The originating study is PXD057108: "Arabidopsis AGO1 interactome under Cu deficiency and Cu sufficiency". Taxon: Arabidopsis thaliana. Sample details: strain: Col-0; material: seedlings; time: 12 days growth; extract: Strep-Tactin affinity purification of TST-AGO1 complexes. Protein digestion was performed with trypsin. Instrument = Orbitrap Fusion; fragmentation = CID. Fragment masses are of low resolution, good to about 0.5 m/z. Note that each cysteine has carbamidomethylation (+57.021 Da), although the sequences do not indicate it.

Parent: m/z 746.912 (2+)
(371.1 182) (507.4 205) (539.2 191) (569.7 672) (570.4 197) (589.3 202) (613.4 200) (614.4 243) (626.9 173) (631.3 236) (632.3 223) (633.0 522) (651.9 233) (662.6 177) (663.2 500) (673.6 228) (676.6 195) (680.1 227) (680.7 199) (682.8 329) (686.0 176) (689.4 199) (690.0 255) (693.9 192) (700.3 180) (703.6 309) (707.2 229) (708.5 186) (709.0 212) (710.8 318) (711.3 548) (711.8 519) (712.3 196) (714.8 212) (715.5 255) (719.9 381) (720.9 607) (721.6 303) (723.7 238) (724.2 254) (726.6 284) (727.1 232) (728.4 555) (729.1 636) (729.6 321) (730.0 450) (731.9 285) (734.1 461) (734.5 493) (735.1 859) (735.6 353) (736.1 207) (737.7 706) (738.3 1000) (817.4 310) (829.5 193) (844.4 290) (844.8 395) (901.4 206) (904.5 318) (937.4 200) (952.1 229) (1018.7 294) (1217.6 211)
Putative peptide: FKDVVSWLKENK
Confidence in the match: 0.90
Other possibilities: none
Modified residues: none | Monoisotopic mass: 1491.8086 Da | Explained intensity: 16% | Cleavages seen: 5 of 11 | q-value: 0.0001 | Measured neutral mass: 1491.809 Da | Residues whose order the peaks leave open: D3-V5, L8-K12
Fragment assignments: 631.3: y5+, 817.4: y6+, 904.5: y7+, 1217.6: y10+, 673.6: y11++, 589.3: b5+, 613.4: y5-H2O+, 614.4: y5-NH3+, 844.4: b7-H2O+, 738.3: prec-H2O++